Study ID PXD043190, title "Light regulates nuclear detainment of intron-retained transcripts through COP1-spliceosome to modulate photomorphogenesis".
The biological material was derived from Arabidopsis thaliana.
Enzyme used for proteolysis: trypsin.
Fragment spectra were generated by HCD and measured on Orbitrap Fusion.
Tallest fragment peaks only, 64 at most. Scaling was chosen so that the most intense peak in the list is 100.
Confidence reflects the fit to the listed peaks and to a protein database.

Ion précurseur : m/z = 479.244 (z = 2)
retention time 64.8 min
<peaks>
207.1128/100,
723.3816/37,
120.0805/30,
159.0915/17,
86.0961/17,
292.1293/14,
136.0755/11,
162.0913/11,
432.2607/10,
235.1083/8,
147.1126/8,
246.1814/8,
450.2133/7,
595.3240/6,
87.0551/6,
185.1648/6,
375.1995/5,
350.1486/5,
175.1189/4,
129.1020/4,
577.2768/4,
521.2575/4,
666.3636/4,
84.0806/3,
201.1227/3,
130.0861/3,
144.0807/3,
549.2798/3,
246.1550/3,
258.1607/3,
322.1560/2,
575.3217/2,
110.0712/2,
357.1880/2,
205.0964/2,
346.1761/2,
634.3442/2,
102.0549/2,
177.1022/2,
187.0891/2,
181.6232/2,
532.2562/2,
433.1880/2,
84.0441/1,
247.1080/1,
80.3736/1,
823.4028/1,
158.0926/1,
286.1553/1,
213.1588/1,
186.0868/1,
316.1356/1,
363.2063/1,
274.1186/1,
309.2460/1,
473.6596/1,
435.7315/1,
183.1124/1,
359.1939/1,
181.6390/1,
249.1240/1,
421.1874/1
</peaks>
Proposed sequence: SFGAYWVK (confident, 99%)
PTMs: none
Elemental formula: C48H64N10O11
Explained intensity: 71%
Observed mass: 956.473 Da
Stretches of unproven order: none
Annotated peaks:
84.0806 → imm. K-17
120.0805 → imm. F
129.1020 → y1-18
130.0861 → y1-17
136.0755 → imm. Y
147.1126 → y1
159.0915 → imm. W
177.1022 → int(FG-28)
205.0964 → int(FG)
207.1128 → a2
235.1083 → b2
246.1814 → y2
258.1607 → int(WV-28)
274.1186 → b3-18
286.1553 → int(WV)
292.1293 → b3
322.1560 → int(YW-28)
350.1486 → int(YW)
421.1874 → int(AYW)
432.2607 → y3
435.7315 → y7(2+)
595.3240 → y4
666.3636 → y5
723.3816 → y6